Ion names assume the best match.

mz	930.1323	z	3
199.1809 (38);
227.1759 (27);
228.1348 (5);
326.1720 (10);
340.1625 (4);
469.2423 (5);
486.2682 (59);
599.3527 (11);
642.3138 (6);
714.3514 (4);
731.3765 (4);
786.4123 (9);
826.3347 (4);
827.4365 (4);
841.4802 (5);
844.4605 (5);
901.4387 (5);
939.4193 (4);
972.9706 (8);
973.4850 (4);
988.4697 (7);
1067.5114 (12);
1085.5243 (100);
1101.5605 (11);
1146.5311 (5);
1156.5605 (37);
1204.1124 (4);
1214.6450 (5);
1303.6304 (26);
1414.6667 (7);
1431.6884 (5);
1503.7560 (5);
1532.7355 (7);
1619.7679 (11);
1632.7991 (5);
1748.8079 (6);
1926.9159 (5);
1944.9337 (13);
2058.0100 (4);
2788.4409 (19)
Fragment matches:
| m/z | ion |
|---|---|
| 199.1809 | a2 |
| 227.1759 | b2 |
| 228.1348 | int(LN) |
| 326.1720 | int(PVE) |
| 642.3138 | int(PVESTQ) |
| 714.3514 | b7-NH3 |
| 731.3765 | b7 |
| 786.4123 | y7 |
| 827.4365 | b8-NH3 |
| 844.4605 | b8 |
| 901.4387 | y8 |
| 972.9706 | y18++ |
| 988.4697 | y9 |
| 1067.5114 | y10-H2O |
| 1085.5243 | y10 |
| 1156.5605 | y11 |
| 1303.6304 | y12 |
| 1414.6667 | y13-NH3 |
| 1431.6884 | y13 |
| 1532.7355 | y14 |
| 1619.7679 | y15 |
| 1748.8079 | y16 |
| 1926.9159 | y18-H2O |
| 1944.9337 | y18 |
| 2058.0100 | y19 |
ID: IILNSSCLPVESTQFAPSDSNSHTLK, probability 0.99
Calculated mass: 2787.3749 Da | Error: +0.1 ppm | Intensity explained: 71% | Bond coverage: 13 of 25 | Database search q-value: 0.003 | Protein: Coatomer subunit gamma (SEC21, P32074) | Residues: 862-887 | Organism: Saccharomyces cerevisiae | Order taken from the database: L3-C7, P9-V10, S20-K26

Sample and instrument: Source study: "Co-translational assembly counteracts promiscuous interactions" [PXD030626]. The sample derives from Saccharomyces cerevisiae. Experimental condition: material: affinity pull-down eluate. Digest: trypsin. Instrument for these spectra: Orbitrap Fusion Lumos. The peak lists were processed by MaxQuant, which moves fragments of known charge to their 1+ m/z.